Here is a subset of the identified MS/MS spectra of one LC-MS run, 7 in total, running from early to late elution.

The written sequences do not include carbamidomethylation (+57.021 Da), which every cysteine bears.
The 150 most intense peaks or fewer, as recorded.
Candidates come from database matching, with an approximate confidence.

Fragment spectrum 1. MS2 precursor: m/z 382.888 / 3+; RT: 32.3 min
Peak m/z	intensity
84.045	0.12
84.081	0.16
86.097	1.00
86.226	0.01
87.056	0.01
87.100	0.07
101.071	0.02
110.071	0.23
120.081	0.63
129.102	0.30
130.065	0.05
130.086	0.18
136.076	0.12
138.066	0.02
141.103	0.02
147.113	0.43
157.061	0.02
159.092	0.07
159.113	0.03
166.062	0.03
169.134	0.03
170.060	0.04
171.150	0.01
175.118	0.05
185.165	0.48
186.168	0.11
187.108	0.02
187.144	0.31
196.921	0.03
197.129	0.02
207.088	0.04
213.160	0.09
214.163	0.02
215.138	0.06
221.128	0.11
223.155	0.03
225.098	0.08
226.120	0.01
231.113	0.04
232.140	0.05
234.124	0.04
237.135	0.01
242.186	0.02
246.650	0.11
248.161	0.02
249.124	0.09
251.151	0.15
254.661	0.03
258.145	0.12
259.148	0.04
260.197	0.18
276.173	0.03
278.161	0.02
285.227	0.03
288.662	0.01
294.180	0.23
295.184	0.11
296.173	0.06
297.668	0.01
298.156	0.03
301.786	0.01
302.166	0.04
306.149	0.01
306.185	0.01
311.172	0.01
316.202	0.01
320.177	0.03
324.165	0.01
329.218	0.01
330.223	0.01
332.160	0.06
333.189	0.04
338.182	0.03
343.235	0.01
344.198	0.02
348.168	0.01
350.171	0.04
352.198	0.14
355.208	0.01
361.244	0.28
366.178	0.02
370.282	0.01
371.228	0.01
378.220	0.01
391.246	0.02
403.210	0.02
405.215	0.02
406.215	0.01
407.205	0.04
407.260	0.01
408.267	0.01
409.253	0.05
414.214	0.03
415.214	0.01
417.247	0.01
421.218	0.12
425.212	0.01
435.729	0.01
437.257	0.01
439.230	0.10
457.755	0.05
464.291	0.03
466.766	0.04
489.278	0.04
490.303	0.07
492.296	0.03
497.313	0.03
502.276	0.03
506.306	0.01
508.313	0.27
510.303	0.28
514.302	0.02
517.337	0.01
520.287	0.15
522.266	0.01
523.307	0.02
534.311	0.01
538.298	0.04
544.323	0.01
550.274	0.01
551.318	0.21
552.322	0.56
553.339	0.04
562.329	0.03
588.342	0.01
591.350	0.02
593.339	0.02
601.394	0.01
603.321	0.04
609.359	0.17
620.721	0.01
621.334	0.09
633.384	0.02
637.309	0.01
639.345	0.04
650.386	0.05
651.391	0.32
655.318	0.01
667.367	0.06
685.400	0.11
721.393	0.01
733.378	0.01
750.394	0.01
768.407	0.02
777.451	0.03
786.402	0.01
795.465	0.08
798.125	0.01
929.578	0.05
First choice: TLHSVTFTIK (near certain, 99%)
Chemical formula: C53H87N13O15
Calculated monoisotopic mass: 1145.6445 Da
Measured neutral mass: 1145.642 Da
Fragment assignments: 84.081 -> immonium K-NH3, 86.097 -> immonium L/I, 87.100 -> immonium L/I isotope, 110.071 -> immonium H, 120.081 -> immonium F, 129.102 -> y1-H2O+, 130.086 -> y1-NH3+, 147.113 -> y1+, 159.113 -> int SV-CO, 187.108 -> int SV, 187.144 -> a2+, 197.129 -> b2-H2O+, 207.088 -> int HS-H2O, 215.138 -> b2+, 221.128 -> int TF-CO, 223.155 -> int LH-CO, 225.098 -> int HS, 231.113 -> int TF-H2O, 242.186 -> y2-H2O+, 249.124 -> int TF, 251.151 -> int LH, 254.661 -> y4++, 260.197 -> y2+, 311.172 -> b6-H2O++, 320.177 -> b6++, 324.165 -> int HSV, 332.160 -> int TFT-H2O, 338.182 -> int LHS, 343.235 -> y3-H2O+, 350.171 -> int TFT, 352.198 -> b3+, 361.244 -> y3+, 421.218 -> b4-H2O+, 425.212 -> int HSVT, 439.230 -> b4+, 457.755 -> y8-H2O++, 466.766 -> y8++, 490.303 -> y4-H2O+, 508.313 -> y4+, 510.303 -> a5+, 514.302 -> y9-H2O++, 520.287 -> b5-H2O+, 523.307 -> y9++, 538.298 -> b5+, 591.350 -> y5-H2O+, 609.359 -> y5+, 621.334 -> b6-H2O+, 639.345 -> b6+, 768.407 -> b7-H2O+, 777.451 -> y7-H2O+, 795.465 -> y7+

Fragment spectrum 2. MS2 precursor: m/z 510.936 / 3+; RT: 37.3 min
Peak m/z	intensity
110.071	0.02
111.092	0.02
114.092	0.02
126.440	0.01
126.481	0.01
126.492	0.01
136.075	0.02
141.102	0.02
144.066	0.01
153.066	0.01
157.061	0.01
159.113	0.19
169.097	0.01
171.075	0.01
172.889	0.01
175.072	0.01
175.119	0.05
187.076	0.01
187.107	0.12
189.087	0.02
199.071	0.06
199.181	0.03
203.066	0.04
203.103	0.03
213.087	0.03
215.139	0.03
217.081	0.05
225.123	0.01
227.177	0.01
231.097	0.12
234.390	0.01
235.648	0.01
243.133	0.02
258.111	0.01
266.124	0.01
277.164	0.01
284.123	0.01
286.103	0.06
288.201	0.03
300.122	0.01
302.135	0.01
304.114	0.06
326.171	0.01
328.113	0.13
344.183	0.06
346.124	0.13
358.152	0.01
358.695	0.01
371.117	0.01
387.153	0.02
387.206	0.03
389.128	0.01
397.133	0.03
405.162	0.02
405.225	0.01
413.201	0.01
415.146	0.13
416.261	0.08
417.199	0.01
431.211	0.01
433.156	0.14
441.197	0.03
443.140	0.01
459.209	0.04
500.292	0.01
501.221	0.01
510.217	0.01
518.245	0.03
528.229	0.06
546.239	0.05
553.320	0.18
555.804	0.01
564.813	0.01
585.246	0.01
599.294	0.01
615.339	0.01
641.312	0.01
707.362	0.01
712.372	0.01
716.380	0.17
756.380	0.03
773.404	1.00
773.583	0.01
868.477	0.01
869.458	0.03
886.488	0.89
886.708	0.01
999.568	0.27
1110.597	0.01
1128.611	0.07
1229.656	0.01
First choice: VSDTEIIGYHQLR (near certain, 99%)
Chemical formula: C67H107N19O22
Calculated monoisotopic mass: 1529.7838 Da
Measured neutral mass: 1529.786 Da
Fragment assignments: 110.071 -> immonium H, 136.075 -> immonium Y, 159.113 -> a2+, 169.097 -> b2-H2O+, 175.072 -> int SD-CO, 175.119 -> y1+, 187.107 -> b2+, 189.087 -> int DT-CO, 199.071 -> int DT-H2O, 199.181 -> int II-CO, 203.066 -> int SD, 203.103 -> int TE-CO, 213.087 -> int TE-H2O, 215.139 -> int EI-CO, 217.081 -> int DT, 225.123 -> int EI-H2O, 227.177 -> int II, 231.097 -> int TE, 243.133 -> int EI, 266.124 -> int HQ, 277.164 -> y4++, 284.123 -> b3-H2O+, 286.103 -> int SDT-H2O, 288.201 -> y2+, 302.135 -> b3+, 304.114 -> int SDT, 326.171 -> int TEI-H2O, 328.113 -> int DTE-H2O, 344.183 -> int TEI, 346.124 -> int DTE, 358.152 -> int GYH, 358.695 -> y5++, 387.206 -> y6++, 416.261 -> y3+, 433.156 -> int SDTE, 459.209 -> int DTEI, 500.292 -> y8++, 553.320 -> y4+, 555.804 -> y9-H2O++, 564.813 -> y9++, 615.339 -> y10++, 707.362 -> y12-H2O++, 716.380 -> y5+, 756.380 -> y6-NH3+, 773.404 -> y6+, 869.458 -> y7-NH3+, 886.488 -> y7+, 999.568 -> y8+, 1110.597 -> y9-H2O+, 1128.611 -> y9+, 1229.656 -> y10+

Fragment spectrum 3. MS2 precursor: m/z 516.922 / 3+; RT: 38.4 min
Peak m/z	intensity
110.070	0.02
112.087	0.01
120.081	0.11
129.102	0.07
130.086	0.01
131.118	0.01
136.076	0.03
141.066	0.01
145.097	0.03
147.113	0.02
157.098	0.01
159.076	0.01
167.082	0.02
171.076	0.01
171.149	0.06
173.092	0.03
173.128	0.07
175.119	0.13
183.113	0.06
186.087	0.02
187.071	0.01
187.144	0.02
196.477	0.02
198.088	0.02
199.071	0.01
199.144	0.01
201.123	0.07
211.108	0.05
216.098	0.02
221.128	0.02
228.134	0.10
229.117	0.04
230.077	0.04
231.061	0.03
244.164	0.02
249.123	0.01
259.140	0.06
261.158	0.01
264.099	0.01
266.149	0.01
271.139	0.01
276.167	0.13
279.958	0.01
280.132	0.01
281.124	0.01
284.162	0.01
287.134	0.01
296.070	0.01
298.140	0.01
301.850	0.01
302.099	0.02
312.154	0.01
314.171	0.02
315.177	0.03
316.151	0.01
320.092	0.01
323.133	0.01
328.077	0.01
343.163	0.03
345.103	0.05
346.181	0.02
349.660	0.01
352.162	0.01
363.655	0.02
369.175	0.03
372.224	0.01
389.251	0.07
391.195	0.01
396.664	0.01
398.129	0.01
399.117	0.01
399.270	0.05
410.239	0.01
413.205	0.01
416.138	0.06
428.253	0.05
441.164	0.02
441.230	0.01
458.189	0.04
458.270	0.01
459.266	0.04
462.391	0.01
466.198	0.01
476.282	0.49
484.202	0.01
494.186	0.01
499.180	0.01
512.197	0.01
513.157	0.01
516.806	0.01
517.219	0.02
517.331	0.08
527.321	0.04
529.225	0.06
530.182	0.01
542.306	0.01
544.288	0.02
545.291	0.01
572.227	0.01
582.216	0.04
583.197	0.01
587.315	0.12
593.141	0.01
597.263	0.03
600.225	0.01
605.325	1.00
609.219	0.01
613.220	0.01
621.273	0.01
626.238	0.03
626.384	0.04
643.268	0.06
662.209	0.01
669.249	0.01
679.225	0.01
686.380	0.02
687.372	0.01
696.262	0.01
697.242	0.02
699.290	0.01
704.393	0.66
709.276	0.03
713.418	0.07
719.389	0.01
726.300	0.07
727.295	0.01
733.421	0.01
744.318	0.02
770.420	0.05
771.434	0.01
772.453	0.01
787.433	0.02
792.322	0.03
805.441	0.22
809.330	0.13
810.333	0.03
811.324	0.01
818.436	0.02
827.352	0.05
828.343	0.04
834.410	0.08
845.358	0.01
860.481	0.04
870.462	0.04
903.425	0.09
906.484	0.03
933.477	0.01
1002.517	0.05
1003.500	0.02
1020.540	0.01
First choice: LNDDANTTVESLTR (near certain, 99%)
Chemical formula: C62H105N19O27
Calculated monoisotopic mass: 1547.7427 Da
Measured neutral mass: 1547.744 Da
Fragment assignments: 112.087 -> immonium R-NH3, 159.076 -> int DA-CO, 173.128 -> int TV-CO, 175.119 -> y1+, 183.113 -> int TV-H2O, 186.087 -> int AN, 187.071 -> int DA, 198.088 -> int NT-H2O, 201.123 -> int TV, 211.108 -> b2-NH3+, 216.098 -> int NT, 228.134 -> b2+, 229.117 -> int VE, 230.077 -> int ND, 231.061 -> int DD, 259.140 -> y2-NH3+, 276.167 -> y2+, 287.134 -> int ANT, 298.140 -> int VES-H2O, 302.099 -> int DDA, 316.151 -> int VES, 343.163 -> b3+, 345.103 -> int NDD, 372.224 -> y3-NH3+, 389.251 -> y3+, 416.138 -> int NDDA, 441.164 -> b4-NH3+, 458.189 -> b4+, 458.270 -> y4-H2O+, 476.282 -> y4+, 512.197 -> b5-NH3+, 529.225 -> b5+, 587.315 -> y5-H2O+, 605.325 -> y5+, 626.238 -> b6-NH3+, 643.268 -> b6+, 686.380 -> y6-H2O+, 687.372 -> y6-NH3+, 704.393 -> y6+, 726.300 -> b7-H2O+, 744.318 -> b7+, 787.433 -> y7-H2O+, 805.441 -> y7+, 827.352 -> b8-H2O+, 828.343 -> b8-NH3+, 845.358 -> b8+, 906.484 -> y8+, 1002.517 -> y9-H2O+, 1003.500 -> y9-NH3+, 1020.540 -> y9+
Probably co-isolated: VVDLM[+15.9949]LGGGR, 2+, precursor 516.78. Ions: 199.144 -> b2+, 314.171 -> b3+, 346.181 -> y4+, 459.266 -> y5+, 719.389 -> y7+, 834.410 -> y8+, 933.477 -> y9+

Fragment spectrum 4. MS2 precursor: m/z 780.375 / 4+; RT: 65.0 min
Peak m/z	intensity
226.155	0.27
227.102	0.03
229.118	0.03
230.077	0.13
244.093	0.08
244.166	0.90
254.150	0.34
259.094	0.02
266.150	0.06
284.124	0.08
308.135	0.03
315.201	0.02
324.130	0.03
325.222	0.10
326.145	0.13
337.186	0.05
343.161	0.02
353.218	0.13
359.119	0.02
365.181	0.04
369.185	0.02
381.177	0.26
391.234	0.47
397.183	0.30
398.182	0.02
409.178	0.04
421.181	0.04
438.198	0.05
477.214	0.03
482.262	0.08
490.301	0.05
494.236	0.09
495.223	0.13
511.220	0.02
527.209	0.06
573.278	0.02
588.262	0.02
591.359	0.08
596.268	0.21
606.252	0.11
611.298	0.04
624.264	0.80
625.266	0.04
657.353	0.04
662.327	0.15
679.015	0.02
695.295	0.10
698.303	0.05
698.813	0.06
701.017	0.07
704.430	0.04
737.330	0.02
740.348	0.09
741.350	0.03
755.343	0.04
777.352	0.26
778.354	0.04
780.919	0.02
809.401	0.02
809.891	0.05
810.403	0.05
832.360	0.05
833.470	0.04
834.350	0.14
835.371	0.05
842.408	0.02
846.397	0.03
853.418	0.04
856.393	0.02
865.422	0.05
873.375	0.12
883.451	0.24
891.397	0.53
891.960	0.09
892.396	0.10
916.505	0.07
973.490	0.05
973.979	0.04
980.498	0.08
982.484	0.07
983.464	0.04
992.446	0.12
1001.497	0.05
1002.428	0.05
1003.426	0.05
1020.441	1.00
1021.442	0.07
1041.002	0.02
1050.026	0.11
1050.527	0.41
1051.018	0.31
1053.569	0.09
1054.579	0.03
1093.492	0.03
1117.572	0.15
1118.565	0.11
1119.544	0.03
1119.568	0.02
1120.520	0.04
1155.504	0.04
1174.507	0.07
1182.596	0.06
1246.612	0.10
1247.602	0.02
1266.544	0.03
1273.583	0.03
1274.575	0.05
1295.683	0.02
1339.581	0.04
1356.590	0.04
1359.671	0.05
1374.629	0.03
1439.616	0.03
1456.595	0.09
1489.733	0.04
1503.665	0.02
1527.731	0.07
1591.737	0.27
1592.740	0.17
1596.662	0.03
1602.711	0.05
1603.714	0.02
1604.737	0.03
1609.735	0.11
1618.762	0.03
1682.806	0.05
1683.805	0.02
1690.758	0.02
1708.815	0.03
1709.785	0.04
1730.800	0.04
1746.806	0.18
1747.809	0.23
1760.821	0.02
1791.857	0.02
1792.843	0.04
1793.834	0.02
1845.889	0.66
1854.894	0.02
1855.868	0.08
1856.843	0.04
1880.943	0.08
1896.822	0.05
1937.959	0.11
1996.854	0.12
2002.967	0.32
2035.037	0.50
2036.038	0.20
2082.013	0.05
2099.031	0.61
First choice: TSHAPPADGGEPGVVEEELEHM[+15.9949]ELTVFPK (near certain, 99%)
Chemical formula: C136H208N34O48S
Calculated monoisotopic mass: 3117.4601 Da
Measured neutral mass: 3117.471 Da
Fragment assignments: 226.155 -> y2-H2O+, 227.102 -> int EP, 229.118 -> int VE, 230.077 -> int DGG, 244.093 -> int ADG, 244.166 -> y2+, 254.150 -> int PGV, 259.094 -> int EE, 266.150 -> int APP, 284.124 -> int PAD, 308.135 -> b3-H2O+, 326.145 -> b3+, 337.186 -> int APPA, 353.218 -> int PGVV, 359.119 -> int DGGE, 369.185 -> a4+, 381.177 -> int PPAD, 391.234 -> y3+, 397.183 -> b4+, 398.182 -> b4+ isotope, 438.198 -> int PPADG, 482.262 -> int PGVVE, 490.301 -> y4+, 494.236 -> b5+, 495.223 -> int PPADGG, 527.209 -> int PADGGE, 573.278 -> b6-H2O+, 591.359 -> y5+, 662.327 -> b7+, 704.430 -> y6+, 777.352 -> b8+, 778.354 -> b8+ isotope, 809.401 -> y13++, 833.470 -> y7+, 873.375 -> b10-H2O+, 891.397 -> b10+, 892.396 -> b10+ isotope, 980.498 -> y8+, 992.446 -> b20-H2O++, 1001.497 -> y17++, 1002.428 -> b11-H2O+, 1003.426 -> b11-H2O+ isotope, 1020.441 -> b11+, 1021.442 -> b11+ isotope, 1041.002 -> y18-H2O++, 1050.026 -> y18++, 1053.569 -> y9-CH4SO+, 1054.579 -> y9-CH4SO+ isotope, 1117.572 -> y9+, 1118.565 -> y9+ isotope, 1119.568 -> y9+ 2nd isotope, 1174.507 -> b13+, 1246.612 -> y10+, 1273.583 -> b14+, 1746.806 -> y14+, 1747.809 -> y14+ isotope, 1845.889 -> y15+, 2035.037 -> y18-CH4SO+, 2036.038 -> y18-CH4SO+ isotope, 2082.013 -> y18-NH3+, 2099.031 -> y18+

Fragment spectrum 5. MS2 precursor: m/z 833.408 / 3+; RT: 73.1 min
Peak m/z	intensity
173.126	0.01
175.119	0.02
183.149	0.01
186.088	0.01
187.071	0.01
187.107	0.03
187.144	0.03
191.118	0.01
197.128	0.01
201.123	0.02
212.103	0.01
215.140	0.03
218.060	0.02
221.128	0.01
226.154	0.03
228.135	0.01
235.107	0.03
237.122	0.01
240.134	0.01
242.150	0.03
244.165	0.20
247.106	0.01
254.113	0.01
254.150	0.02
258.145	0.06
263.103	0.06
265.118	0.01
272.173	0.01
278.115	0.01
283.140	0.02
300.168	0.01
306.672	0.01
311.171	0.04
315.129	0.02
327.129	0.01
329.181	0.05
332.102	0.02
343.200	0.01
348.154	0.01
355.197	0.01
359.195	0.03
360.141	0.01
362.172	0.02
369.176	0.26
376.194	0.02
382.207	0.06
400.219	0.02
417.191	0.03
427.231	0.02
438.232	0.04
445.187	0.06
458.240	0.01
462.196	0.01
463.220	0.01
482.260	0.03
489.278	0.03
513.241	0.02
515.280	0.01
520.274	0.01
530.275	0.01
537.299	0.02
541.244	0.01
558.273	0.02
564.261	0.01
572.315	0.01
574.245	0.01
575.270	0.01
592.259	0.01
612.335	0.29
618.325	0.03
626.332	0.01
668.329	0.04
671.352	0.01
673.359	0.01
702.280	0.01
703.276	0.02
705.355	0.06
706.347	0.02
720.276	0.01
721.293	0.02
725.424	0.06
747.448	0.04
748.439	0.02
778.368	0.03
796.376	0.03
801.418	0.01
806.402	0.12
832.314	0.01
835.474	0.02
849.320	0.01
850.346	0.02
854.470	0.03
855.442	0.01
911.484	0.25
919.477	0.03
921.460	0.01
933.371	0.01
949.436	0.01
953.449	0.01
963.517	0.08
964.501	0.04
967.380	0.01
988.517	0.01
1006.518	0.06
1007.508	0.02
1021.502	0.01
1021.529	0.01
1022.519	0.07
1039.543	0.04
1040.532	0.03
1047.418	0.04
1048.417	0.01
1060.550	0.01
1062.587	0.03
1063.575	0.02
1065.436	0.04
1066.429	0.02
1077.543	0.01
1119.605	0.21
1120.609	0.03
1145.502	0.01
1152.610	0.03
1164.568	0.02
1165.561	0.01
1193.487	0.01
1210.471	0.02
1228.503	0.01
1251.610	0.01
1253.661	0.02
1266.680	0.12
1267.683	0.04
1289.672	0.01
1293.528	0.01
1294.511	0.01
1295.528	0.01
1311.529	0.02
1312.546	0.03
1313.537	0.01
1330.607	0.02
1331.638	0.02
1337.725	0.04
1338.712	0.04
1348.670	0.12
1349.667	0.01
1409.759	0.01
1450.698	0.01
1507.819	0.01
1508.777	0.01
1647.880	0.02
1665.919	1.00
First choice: GCNLILNYTTPSSASLTSELSNR (very likely, 90%)
Chemical formula: C104H172N30O39S
Calculated monoisotopic mass: 2497.2119 Da
Measured neutral mass: 2497.202 Da
Fragment assignments: 175.119 -> y1+, 218.060 -> b2+, 332.102 -> b3+, 376.194 -> y3+, 417.191 -> a4+, 445.187 -> b4+, 489.278 -> y4+, 530.275 -> y10-H2O++, 541.244 -> b5-NH3+, 558.273 -> b5+, 618.325 -> y5+, 671.352 -> b6+, 705.355 -> y6+, 806.402 -> y7+, 919.477 -> y8+, 988.517 -> y9-H2O+, 1006.518 -> y9+, 1077.543 -> y10+, 1251.610 -> y12+, 1331.638 -> y13-NH3+, 1348.670 -> y13+, 1349.667 -> y13+ isotope
Probably co-isolated: SVAAAFGVESPIVSGFK, 2+, precursor 833.45. Ions: 187.107 -> b2+, 258.145 -> b3+, 329.181 -> b4+, 400.219 -> b5+, 438.232 -> y4+, 537.299 -> y5+, 963.517 -> y9+, 1062.587 -> y10+, 1119.605 -> y11+, 1266.680 -> y12+

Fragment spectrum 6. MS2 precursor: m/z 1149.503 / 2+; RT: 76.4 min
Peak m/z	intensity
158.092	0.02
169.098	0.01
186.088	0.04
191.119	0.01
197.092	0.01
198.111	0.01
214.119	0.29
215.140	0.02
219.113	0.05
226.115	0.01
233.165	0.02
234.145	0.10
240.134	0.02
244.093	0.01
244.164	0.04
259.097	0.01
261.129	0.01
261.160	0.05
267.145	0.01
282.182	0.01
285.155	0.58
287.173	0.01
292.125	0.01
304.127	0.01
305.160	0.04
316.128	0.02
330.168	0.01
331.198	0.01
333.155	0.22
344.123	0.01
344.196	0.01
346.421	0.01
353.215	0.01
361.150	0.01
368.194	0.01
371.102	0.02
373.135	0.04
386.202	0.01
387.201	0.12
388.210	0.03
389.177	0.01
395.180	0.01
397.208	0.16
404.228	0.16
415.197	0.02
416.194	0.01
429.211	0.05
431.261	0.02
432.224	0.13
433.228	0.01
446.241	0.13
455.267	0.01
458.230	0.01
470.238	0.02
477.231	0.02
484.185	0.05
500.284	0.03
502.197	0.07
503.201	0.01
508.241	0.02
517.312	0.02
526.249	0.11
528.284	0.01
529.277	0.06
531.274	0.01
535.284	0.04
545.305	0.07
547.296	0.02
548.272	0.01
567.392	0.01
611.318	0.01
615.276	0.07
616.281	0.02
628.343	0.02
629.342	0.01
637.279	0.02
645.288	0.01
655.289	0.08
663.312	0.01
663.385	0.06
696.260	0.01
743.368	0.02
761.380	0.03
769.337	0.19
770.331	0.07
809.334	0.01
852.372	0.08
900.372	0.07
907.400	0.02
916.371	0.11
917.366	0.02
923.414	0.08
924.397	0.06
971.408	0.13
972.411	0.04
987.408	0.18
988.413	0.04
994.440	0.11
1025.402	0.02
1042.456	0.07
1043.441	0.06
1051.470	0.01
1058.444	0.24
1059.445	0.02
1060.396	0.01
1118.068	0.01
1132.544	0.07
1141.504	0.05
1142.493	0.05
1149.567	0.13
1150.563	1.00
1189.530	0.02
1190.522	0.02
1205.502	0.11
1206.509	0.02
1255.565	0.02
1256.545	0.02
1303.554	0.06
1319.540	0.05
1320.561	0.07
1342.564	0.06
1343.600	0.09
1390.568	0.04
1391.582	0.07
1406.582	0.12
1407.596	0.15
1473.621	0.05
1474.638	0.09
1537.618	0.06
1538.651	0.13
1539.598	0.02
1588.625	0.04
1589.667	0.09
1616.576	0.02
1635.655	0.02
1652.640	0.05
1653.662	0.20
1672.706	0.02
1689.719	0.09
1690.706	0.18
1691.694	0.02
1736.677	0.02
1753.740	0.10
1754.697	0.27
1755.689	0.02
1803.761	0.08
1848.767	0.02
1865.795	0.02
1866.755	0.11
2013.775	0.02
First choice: VNAFLTDMSNFAAM[+15.9949]NEEYSK (very likely, 85%); else VNAFLTDM[+15.9949]SNFAAMNEEYSK (long shot, 15%)
The doubt is over which residue is modified.
Chemical formula: C99H148N24O35S2
Calculated monoisotopic mass: 2296.9980 Da
Measured neutral mass: 2296.991 Da
Fragment assignments for the leading candidate: 197.092 -> b2-NH3+, 214.119 -> b2+, 234.145 -> y2+, 267.145 -> b3-H2O+, 285.155 -> b3+, 330.168 -> int LTD, 333.155 -> int NAF, 373.135 -> int NEE, 397.208 -> y3+, 404.228 -> a4+, 415.197 -> b4-NH3+, 432.224 -> b4+, 433.228 -> b4+ isotope, 446.241 -> int NAFL, 477.231 -> int FLTD, 508.241 -> y4-H2O+, 517.312 -> a5+, 526.249 -> y4+, 528.284 -> b5-NH3+, 545.305 -> b5+, 628.343 -> b6-H2O+, 629.342 -> b6-H2O+ isotope, 637.279 -> y5-H2O+, 655.289 -> y5+, 743.368 -> b7-H2O+, 761.380 -> b7+, 769.337 -> y6+, 852.372 -> y7-CH4SO+, 916.371 -> y7+, 987.408 -> y8+, 988.413 -> y8+ isotope, 994.440 -> y9-CH4SO+, 1058.444 -> y9+, 1059.445 -> y9+ isotope, 1205.502 -> y10+, 1206.509 -> y10+ isotope, 1319.540 -> y11+, 1406.582 -> y12+, 1407.596 -> y12+ isotope, 1473.621 -> y13-CH4SO+, 1537.618 -> y13+, 1635.655 -> y14-NH3+, 1652.640 -> y14+, 1736.677 -> y15-NH3+, 1848.767 -> y16-H2O+, 1866.755 -> y16+

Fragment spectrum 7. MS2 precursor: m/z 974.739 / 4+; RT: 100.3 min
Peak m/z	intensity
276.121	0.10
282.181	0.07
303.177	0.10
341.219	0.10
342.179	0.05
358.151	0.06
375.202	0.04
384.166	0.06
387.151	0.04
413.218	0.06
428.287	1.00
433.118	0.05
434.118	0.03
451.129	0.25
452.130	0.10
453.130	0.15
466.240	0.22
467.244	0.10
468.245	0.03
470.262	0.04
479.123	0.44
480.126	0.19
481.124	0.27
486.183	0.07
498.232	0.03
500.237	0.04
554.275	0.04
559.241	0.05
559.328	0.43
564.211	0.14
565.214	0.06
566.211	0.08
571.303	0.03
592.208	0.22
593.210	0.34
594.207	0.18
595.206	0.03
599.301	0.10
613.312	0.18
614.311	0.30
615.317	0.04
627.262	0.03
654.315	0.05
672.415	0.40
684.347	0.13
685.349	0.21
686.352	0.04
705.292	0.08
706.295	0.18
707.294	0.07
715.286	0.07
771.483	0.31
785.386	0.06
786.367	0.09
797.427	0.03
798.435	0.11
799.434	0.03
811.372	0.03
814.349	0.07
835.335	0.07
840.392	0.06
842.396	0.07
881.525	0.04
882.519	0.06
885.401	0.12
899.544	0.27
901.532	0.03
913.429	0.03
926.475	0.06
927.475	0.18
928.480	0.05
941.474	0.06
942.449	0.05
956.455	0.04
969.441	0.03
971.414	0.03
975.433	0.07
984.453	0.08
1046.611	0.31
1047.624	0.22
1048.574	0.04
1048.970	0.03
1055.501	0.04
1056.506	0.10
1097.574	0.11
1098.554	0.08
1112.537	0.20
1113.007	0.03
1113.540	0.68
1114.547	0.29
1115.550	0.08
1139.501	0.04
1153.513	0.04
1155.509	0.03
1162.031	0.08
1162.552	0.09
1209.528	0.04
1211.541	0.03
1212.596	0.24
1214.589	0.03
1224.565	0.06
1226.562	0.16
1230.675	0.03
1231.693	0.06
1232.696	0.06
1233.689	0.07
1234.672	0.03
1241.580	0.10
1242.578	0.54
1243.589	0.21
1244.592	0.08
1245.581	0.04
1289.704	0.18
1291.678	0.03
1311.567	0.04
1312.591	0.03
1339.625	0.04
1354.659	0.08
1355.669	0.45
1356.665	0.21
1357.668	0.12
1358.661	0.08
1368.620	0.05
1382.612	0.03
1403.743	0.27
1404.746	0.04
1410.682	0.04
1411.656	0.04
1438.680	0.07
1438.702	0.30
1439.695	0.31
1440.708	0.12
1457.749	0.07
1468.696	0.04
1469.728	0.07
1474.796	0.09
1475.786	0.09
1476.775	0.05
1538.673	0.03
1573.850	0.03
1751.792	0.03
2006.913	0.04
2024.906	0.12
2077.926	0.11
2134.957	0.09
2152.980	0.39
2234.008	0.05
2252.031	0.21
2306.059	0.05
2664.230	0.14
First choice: VLQEEWGVRDPEPSEGDTAGVAVANGWFQVIMPIAK (near certain, 99%)
Chemical formula: C175H267N45O54S
Calculated monoisotopic mass: 3894.9251 Da
Measured neutral mass: 3894.927 Da
Fragment assignments: 282.181 -> int PIA, 341.219 -> b3+, 342.179 -> int VANG, 358.151 -> int NGW, 375.202 -> int FQV, 387.151 -> int QEE, 428.287 -> y4+, 470.262 -> b4+, 486.183 -> int PSEGD, 498.232 -> int RDPE, 500.237 -> int LQEE, 559.328 -> y5+, 599.301 -> b5+, 672.415 -> y6+, 771.483 -> y7+, 785.386 -> b6+, 842.396 -> b7+, 882.519 -> y8-NH3+, 899.544 -> y8+, 941.474 -> b8+, 1046.611 -> y9+, 1047.624 -> y9+ isotope, 1097.574 -> b9+, 1153.513 -> b22-NH3++, 1162.031 -> b22++, 1212.596 -> b10+, 1232.696 -> y10+, 1233.689 -> y10+ isotope, 1289.704 -> y11+, 1403.743 -> y12+, 1404.746 -> y12+ isotope, 1438.702 -> b12+, 1439.695 -> b12+ isotope, 1440.708 -> b12+ 2nd isotope, 1457.749 -> y13-NH3+, 1469.728 -> y28-NH3++, 1474.796 -> y13+, 1573.850 -> y14+, 1751.792 -> b15+, 2006.913 -> b18-H2O+, 2024.906 -> b18+, 2077.926 -> b19-H2O+, 2134.957 -> b20-H2O+, 2152.980 -> b20+, 2234.008 -> b21-H2O+, 2252.031 -> b21+, 2306.059 -> b22-NH3+, 2664.230 -> b26+

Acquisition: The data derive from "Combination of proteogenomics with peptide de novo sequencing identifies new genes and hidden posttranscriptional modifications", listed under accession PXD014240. Biological source: Sordaria macrospora. Experimental condition: strain: R19027 (wild type); genotype: wild type; genome: PRJNA391581; material: mycelium; time: 7 days; medium: BMM liquid medium; method: trypsin digestion, pH 8. Digested with trypsin.